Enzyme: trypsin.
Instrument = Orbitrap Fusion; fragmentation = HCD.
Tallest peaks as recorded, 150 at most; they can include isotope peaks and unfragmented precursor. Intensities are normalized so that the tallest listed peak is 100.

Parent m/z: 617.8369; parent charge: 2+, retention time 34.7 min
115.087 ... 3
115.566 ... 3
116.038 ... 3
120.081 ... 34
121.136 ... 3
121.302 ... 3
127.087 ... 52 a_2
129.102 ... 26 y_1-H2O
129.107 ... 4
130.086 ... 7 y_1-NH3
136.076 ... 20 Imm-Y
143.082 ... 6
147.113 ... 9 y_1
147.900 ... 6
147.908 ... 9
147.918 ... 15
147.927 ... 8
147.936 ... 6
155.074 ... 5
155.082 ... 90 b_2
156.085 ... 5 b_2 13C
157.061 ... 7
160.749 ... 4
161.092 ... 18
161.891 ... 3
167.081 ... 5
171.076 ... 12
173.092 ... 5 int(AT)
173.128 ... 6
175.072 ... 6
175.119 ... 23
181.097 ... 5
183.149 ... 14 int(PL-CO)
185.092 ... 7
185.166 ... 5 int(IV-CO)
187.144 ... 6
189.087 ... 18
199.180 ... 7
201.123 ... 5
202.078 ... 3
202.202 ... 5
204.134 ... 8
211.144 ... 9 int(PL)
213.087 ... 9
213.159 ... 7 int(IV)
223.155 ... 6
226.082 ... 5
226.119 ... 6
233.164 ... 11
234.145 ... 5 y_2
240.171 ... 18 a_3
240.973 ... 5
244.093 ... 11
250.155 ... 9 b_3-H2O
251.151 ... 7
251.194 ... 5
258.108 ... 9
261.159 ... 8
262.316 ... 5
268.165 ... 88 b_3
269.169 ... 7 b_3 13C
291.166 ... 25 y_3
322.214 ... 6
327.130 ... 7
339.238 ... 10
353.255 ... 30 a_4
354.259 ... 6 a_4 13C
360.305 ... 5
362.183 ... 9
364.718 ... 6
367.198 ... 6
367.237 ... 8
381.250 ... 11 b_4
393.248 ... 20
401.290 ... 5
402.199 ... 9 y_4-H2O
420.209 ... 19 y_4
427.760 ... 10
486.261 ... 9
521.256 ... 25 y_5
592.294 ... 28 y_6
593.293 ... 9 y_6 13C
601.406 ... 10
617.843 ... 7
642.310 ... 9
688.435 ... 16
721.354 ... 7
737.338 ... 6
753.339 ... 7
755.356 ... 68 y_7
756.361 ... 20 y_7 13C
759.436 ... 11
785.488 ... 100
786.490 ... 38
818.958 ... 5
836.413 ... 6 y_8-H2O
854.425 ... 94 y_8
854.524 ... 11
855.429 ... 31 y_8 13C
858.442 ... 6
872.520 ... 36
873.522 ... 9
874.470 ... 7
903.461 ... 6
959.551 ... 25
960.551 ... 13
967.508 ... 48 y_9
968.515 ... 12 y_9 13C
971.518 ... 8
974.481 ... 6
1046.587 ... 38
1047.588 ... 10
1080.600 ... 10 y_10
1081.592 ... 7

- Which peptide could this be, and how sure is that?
  GPLIVYATEGSK
Confidence: firm

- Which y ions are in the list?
  y1, y2, y3, y4, y5, y6, y7, y8, y9 and y10.

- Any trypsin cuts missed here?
  The peptide contains none.

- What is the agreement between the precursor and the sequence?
  Calc. m/z 617.8375, error -1.0 ppm.

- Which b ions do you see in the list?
  b2, b3 and b4.